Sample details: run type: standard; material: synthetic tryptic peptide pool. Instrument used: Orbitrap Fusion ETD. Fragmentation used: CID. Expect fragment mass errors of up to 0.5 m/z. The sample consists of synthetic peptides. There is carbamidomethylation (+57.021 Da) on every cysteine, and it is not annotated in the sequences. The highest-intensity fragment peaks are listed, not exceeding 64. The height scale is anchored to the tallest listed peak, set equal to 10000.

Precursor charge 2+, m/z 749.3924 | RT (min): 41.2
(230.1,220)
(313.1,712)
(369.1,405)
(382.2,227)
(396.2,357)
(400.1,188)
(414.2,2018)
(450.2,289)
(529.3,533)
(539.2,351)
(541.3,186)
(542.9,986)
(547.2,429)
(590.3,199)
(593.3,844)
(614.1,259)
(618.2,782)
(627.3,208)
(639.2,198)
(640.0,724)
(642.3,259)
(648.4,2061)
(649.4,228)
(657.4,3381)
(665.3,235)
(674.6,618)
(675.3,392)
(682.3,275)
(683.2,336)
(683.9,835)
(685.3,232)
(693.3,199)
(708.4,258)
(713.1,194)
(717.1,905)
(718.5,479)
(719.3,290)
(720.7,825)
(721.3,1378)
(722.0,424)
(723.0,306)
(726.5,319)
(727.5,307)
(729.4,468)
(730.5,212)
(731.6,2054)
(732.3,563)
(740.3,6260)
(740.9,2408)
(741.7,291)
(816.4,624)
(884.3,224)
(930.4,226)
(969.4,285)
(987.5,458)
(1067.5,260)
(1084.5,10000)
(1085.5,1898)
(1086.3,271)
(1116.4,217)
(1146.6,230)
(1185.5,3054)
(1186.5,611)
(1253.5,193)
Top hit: AIQTPGNSSLM[Oxidation]LHL
Confidence: 99%
Modifications: oxidation on M11; Chemical formula: C64H108N18O21S; Precursor mass error: +3.0 ppm; Matched intensity: 66%; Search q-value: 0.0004; Order not fixed by the main ion series: A1-I2, L12-H13
Peaks accounted for:
(230.1,220) none
(313.1,712) b3
(369.1,405) none
(382.2,227) y3
(396.2,357) b4-H2O
(400.1,188) none
(414.2,2018) b4
(450.2,289) none
(529.3,533) y4
(539.2,351) none
(541.3,186) none
(542.9,986) y10²⁺
(547.2,429) none
(590.3,199) none
(593.3,844) y11²⁺
(614.1,259) none
(618.2,782) none
(627.3,208) none
(639.2,198) none
(640.0,724) none
(642.3,259) y5
(648.4,2061) y12-H2O²⁺
(649.4,228) none
(657.4,3381) y12²⁺
(665.3,235) b7-NH3
(674.6,618) none
(675.3,392) none
(682.3,275) b7
(683.2,336) none
(683.9,835) b13²⁺
(685.3,232) none
(693.3,199) none
(708.4,258) none
(713.1,194) none
(717.1,905) none
(718.5,479) none
(719.3,290) none
(720.7,825) none
(721.3,1378) none
(722.0,424) none
(723.0,306) none
(726.5,319) none
(727.5,307) none
(729.4,468) y6
(730.5,212) y6 M+1
(731.6,2054) none
(732.3,563) none
(740.3,6260) precursor-H2O²⁺
(740.9,2408) none
(741.7,291) none
(816.4,624) y7
(884.3,224) none
(930.4,226) y8
(969.4,285) none
(987.5,458) y9
(1067.5,260) y10-NH3
(1084.5,10000) y10
(1085.5,1898) y10 M+1
(1086.3,271) none
(1116.4,217) b11
(1146.6,230) none
(1185.5,3054) y11
(1186.5,611) y11 M+1
(1253.5,193) none